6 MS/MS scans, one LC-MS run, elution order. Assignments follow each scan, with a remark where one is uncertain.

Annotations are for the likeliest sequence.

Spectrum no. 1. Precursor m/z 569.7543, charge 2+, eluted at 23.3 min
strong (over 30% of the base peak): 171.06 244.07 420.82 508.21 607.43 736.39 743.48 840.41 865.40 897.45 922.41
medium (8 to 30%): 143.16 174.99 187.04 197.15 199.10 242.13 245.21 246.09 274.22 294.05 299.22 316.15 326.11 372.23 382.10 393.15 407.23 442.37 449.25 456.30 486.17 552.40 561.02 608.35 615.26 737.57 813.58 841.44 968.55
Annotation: y1 +R (174.99), y3 +FA (393.15), y4 +D (508.21), y5 +V (607.43), y6 +E (736.39), y7 +E (865.40), y8 +G (922.41), b3 +SQ[Deamidated]G (274.22), b2-H2O (199.10), precursor-H2O^2 (561.02), y5 13C (608.35), y6 13C (737.57)
Call: SQ[Deamidated]GEEVDFAR
Assignment confidence: 0.98
Precursor mass error: +0.2 ppm | Bonds covered: 7 of 9 | Order taken from the database: S1-Q2, F8-A9

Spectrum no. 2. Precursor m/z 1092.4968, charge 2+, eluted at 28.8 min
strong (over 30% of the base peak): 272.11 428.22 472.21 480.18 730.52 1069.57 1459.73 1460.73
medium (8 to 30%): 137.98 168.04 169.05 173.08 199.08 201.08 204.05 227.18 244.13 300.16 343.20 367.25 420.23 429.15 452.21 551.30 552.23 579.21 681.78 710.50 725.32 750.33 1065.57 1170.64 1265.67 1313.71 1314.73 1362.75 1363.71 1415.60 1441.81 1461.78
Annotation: y4 (420.23), y7 +AMQ (750.33), y10 +EAN[Deamidated] (1065.57), y12 +TV (1265.67), y13 +P (1362.75), y13^2 (681.78), y14 +P (1459.73), y14^2 (730.52), b2 +EP (227.18), b7 (725.32), y2-H2O (244.13), b5-H2O (480.18), b6-H2O (579.21), a2 (199.08), a4 (367.25), y13 13C (1363.71), y14 13C (1460.73)
Call: EPAPCVQPPTVEAN[Deamidated]AMQTGDK
Assignment confidence: 0.85
Other contenders: something unlisted, 0.15
Precursor mass error: -3.9 ppm | Bonds covered: 7 of 20 | Order taken from the database: E1-P2, A3-Q7, T10-V11, E12-N14, A15-Q17, T18-K21

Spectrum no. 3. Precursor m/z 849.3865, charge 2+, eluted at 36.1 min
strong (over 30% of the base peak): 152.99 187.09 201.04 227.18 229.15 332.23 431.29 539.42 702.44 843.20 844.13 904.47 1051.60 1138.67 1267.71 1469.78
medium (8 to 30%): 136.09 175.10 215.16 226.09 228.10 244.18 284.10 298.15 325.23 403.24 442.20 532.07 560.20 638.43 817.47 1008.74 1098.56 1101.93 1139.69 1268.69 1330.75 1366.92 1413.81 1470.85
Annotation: y1 +R (175.10), y4 +PLG (442.20), y5 +P (539.42), y6 +Y (702.44), y7 +D (817.47), y8 +S (904.47), y9 +F (1051.60), y10 +S (1138.67), y11 +E (1267.71), y12 +V (1366.92), y13 +C (1469.78), b2 +PM (229.15), b3 +C (332.23), b4 +V (431.29), b5 +E (560.20), y2-NH3 (215.16), a4 (403.24), immonium Y (136.09), y10 13C (1139.69), y11 13C (1268.69), y13 13C (1470.85)
Call: PMCVESFSDYPPLGR
Assignment confidence: 0.99
Precursor mass error: -0.3 ppm | Bonds covered: 11 of 14 | Order taken from the database: P1-M2, P12-G14

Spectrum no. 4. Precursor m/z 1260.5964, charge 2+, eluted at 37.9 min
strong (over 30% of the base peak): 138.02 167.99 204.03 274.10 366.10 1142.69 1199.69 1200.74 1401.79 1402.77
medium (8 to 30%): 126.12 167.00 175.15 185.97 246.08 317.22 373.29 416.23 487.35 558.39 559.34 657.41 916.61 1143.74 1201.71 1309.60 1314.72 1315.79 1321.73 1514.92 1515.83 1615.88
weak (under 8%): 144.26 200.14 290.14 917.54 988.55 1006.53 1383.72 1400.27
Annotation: y1 +R (175.15), y2 +A (246.08), y3 +A (317.22), y4 +V (416.23), y5 +A (487.35), y6 +A (558.39), y7 +V (657.41), y10 +GCV (916.61), y12 +PE (1142.69), y13 +G (1199.69), y14 +N[Deamidated] (1314.72), y15 +S (1401.79), y16 +L (1514.92), y17 +T (1615.88), b3 +GAA (200.14), b11 (1006.53), b14 +LSN[Deamidated] (1321.73), y15-H2O (1383.72), b11-H2O (988.55), y6 13C (559.34), y10 13C (917.54), y12 13C (1143.74), y13 13C (1200.74), y14 13C (1315.79), y15 13C (1402.77), y16 13C (1515.83)
Call: GAASSTDSLDTLSN[Deamidated]GPEGCVVAAVAAR
Assignment confidence: 0.98
Precursor mass error: -1.1 ppm | Bonds covered: 15 of 26 | Order taken from the database: G1-A3, S4-D10, P16-E17, G18-V20

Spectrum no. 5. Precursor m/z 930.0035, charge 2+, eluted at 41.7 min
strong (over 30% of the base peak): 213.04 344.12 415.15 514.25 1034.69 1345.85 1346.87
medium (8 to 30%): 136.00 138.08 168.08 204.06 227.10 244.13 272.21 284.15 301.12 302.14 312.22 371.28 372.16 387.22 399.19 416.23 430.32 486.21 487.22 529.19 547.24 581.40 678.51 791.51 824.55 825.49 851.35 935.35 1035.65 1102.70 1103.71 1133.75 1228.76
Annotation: y2 +PK (244.13), y7 (824.55), y9 +PL (1034.69), y10 +V (1133.75), y12 +PD (1345.85), b2 +PD (213.04), b3 +M (344.12), b4 +A (415.15), b5 +V (514.25), y2-NH3 (227.10), y5-NH3 (581.40), a4 (387.22), a5 (486.21), b4 13C (416.23), y12 13C (1346.87)
Call: PDMAVPDVPLPELQLPK
Assignment confidence: 0.99
Precursor mass error: +0.8 ppm | Bonds covered: 8 of 16 | Order taken from the database: P1-D2, P6-D7, P9-L10, P11-L15, P16-K17

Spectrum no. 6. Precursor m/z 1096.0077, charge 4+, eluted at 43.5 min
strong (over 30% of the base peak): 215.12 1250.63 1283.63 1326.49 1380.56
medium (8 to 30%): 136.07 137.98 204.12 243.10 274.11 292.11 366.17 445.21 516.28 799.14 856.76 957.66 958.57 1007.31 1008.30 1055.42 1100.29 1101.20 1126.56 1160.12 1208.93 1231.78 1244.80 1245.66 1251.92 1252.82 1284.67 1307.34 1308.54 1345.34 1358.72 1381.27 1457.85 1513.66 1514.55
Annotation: y13^2 (799.14), y14^2 +D (856.76), y16^2 +SD (957.66), y17^2 +V (1007.31), y18^2 +W (1100.29), y21^2 +SSE (1251.92), y25^2 (1513.66), y28^3 +TLH (1126.56), b2 +EI (243.10), b4-H2O (445.21), b5-H2O (516.28), a2 (215.12), b24-H2O^2 or b24-NH3^2 (1326.49), immonium Y (136.07)
Call: EIYGAVGSQVTLHCSFWSSEWVSDDISFTWRYQPEGGR as its M+1 isotope
Assignment confidence: 0.25
Other contenders: EIYGAVGSQVTLHCSFWSSEWVSDDISFTWRYQ[Deamidated]PEGGR, 0.25; something unlisted, 0.50
The extra dalton could be deamidation or an isotope peak.

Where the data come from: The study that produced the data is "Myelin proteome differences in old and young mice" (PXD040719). The sample material stems from Mus musculus. Experimental condition: strain: C57BL/6J; material: sciatic nerve myelin fraction (pooled nerves); extract: myelin isolated by sucrose gradient ultracentrifugation. Digestion protease: trypsin. MS instrument: Orbitrap Fusion Lumos | fragmentation: HCD. Fragment masses are of low resolution, good to about 0.5 m/z.